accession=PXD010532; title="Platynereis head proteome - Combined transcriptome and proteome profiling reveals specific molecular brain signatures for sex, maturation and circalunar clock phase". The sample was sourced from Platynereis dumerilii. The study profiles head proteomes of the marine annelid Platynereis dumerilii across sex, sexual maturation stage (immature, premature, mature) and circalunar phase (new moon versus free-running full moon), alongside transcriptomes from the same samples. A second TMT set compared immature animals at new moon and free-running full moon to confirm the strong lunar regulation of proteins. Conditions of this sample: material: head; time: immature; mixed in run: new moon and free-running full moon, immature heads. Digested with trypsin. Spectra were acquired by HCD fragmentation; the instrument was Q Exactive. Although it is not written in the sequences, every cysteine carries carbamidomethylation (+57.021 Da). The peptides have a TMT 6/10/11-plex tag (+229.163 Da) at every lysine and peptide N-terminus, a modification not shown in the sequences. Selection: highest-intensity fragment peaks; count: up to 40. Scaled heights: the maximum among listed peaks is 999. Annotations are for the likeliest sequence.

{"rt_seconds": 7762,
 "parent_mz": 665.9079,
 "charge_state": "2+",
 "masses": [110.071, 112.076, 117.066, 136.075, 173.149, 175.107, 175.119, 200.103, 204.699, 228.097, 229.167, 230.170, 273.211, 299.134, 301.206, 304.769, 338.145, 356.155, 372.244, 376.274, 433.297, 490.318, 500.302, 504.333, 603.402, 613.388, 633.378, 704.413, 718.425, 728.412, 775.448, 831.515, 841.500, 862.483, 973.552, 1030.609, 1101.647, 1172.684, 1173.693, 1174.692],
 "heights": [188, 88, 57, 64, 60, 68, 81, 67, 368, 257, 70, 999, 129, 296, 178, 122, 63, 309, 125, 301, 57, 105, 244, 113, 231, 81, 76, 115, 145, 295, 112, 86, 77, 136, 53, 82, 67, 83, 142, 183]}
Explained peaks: 376.274 y1+ | 490.318 y2+ | 603.402 y3+ | 718.425 y4+ | 831.515 y5+ | 1030.609 y7+ | 301.206 b1+ | 372.244 b2+ | 500.302 b3+ | 613.388 b4+ | 728.412 b5+ | 841.500 b6+ | 273.211 a1+ | 230.170 whole tag
Sequence: AAQIDLNK
Estimated probability: 99%
Chemical formula: C53[13C]8H105N13[15N]2O17; Calculated mass: 1329.8022 Da; Precursor error: -0.7 ppm; Bond coverage: 7 of 7; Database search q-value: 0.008; From protein: Myosin (A0A023PPQ5); Peptide ends: one end was not made by the enzyme; Order taken from the database: none